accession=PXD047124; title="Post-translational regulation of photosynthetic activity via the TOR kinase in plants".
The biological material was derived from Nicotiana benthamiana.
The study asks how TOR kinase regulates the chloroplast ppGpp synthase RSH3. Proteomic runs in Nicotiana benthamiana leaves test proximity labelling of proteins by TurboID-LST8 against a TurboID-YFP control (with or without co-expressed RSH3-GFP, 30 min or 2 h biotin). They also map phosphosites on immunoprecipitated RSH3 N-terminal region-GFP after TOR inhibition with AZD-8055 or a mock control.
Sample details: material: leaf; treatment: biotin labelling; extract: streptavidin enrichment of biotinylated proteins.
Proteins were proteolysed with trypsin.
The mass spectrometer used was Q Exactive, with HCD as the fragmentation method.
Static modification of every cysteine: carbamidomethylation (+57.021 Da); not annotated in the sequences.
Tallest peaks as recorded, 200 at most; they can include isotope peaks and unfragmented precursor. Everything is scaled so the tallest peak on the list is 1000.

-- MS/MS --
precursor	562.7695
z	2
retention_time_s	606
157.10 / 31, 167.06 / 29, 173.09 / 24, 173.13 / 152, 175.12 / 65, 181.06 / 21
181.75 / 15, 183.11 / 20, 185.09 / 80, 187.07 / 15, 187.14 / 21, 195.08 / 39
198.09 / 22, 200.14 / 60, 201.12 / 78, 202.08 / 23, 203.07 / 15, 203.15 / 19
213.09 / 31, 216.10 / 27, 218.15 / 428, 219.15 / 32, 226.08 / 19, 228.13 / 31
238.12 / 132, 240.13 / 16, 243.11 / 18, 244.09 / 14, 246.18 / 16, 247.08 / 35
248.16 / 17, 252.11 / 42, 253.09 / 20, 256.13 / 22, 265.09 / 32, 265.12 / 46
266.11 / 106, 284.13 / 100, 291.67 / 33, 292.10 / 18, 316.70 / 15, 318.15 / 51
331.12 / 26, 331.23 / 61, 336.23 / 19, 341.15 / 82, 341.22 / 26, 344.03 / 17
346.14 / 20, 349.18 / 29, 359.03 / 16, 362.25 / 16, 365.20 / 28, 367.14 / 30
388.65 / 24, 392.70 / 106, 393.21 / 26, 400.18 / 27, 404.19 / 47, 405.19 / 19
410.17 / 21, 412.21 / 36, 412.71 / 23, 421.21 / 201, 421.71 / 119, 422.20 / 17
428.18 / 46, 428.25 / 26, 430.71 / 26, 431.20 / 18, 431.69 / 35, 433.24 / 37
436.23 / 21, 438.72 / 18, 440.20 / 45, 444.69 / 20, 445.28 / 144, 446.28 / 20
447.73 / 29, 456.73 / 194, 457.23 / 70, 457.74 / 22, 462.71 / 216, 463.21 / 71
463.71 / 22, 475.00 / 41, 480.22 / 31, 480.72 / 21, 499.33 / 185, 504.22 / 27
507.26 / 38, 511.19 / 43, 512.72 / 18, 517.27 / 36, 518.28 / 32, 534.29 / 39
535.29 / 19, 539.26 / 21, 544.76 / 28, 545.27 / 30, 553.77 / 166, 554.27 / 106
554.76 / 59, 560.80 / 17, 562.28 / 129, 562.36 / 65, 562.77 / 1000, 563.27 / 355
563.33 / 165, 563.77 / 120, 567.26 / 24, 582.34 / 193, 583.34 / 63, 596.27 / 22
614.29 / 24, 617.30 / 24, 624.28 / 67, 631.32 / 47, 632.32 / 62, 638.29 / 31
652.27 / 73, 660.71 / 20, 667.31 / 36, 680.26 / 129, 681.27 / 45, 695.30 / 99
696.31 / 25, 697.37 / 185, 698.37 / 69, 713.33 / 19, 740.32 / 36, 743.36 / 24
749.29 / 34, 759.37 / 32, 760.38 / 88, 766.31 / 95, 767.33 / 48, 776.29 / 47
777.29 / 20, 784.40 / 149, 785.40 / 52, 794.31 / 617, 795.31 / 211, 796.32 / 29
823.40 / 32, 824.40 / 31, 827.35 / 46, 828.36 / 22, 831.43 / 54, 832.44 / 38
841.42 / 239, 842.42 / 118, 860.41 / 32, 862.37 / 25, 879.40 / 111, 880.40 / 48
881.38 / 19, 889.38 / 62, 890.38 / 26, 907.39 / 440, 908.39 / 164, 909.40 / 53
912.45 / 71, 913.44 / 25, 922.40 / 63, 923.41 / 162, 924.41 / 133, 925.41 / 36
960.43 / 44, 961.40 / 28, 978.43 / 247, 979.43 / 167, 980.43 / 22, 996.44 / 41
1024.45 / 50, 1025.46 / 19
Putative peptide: [Gln->pyro-Glu]-QTAGSDHNIAK (99%)
Mods: cyclisation to pyroglutamate on the N-terminus | Intensity explained: 67% | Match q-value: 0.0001 | Measured neutral mass: 1123.524 Da | Residues whose order the peaks leave open: none
Peak assignments:
y2	218.15
y3	331.23
y4	445.28
y5	582.34
y5++	291.67
y6	697.37
y6++	349.18
y7	784.40
y7++	392.70
y8	841.42
y8++	421.21
y9	912.45
y9++	456.73
y10++	507.26
b2	213.09
b3	284.13
b4	341.15
b5	428.18
b7	680.26
b8	794.31
b9	907.39
b10	978.43
y2-H2O	200.14
y2-NH3	201.12
y4-NH3	428.25
y8-H2O	823.40
y8-H2O++	412.21
y9-H2O++	447.73
b2-H2O	195.08
b3-H2O	266.11
b5-H2O	410.17
b8-H2O	776.29
b8-H2O++	388.65
b9-H2O	889.38
b10-H2O	960.43
b10-NH3	961.40
a2	185.09
a3	256.13
a5	400.18
a7	652.27
a8	766.31
a9	879.40
prec-H2O++	553.77
prec++	562.77
internal TA	173.09
internal AGS-H2O	198.09
internal SD	203.07
internal AGS	216.10
internal NI	228.13
internal HN	252.11
internal DH	253.09
internal HNI	365.20
internal DHN	367.14
internal HNIA	436.23
internal DHNI	480.22
y2 isotope	219.15
y7++ isotope	393.21
y8-H2O++ isotope	412.71
y8++ isotope	421.71
y9++ isotope	457.23
y9++ 2nd isotope	457.74
prec-H2O++ isotope	554.27
prec-H2O++ 2nd isotope	554.76
prec++ isotope	563.27
prec++ 2nd isotope	563.77
y5 isotope	583.34
b7 isotope	681.27
y6 isotope	698.37
b8-H2O isotope	777.29
y7 isotope	785.40
b8 isotope	795.31
b8 2nd isotope	796.32
y8-H2O isotope	824.40
y8 isotope	842.42
a9 isotope	880.40
b9-H2O isotope	890.38
b9 isotope	908.39
b9 2nd isotope	909.40
b10 isotope	979.43
b10 2nd isotope	980.43